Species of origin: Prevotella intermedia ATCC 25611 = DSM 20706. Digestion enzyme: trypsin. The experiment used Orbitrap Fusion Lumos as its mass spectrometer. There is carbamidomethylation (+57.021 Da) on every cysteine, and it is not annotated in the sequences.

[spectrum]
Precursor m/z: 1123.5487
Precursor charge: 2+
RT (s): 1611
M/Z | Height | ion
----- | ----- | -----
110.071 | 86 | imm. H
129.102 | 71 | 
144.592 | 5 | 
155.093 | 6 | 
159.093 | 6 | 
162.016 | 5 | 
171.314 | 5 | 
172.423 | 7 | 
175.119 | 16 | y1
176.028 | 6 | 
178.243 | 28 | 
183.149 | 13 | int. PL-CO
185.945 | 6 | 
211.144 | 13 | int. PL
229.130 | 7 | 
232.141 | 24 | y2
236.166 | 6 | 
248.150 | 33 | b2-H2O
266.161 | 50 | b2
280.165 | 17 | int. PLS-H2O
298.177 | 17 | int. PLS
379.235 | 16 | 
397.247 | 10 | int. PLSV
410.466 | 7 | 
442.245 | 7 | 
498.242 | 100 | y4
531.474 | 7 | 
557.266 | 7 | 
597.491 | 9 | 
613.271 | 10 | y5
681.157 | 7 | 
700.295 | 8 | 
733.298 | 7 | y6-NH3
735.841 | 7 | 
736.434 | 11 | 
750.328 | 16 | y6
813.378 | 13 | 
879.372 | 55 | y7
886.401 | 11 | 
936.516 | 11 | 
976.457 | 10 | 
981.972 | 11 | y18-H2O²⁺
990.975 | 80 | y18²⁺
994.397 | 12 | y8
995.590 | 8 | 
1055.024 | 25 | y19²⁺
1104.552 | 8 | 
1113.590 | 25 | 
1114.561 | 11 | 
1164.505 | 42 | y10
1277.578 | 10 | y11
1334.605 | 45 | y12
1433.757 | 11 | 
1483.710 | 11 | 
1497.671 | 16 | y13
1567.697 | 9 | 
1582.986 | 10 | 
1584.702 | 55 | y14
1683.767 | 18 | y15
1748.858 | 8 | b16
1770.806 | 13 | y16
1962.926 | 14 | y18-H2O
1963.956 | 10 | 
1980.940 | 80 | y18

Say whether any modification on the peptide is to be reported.
No, there is none to report.

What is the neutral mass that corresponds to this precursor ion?
Mass (neutral) 2245.083 Da, computed as (m/z − 1.00728) × 2.

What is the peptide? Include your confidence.
1. HKPLSVSYGLGIDEHDHEGR (confident, 99%)

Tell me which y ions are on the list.
y1, y2, y4, y5, y6, y7, y8, y10, y11, y12, y13, y14, y15, y16, y18 and y19.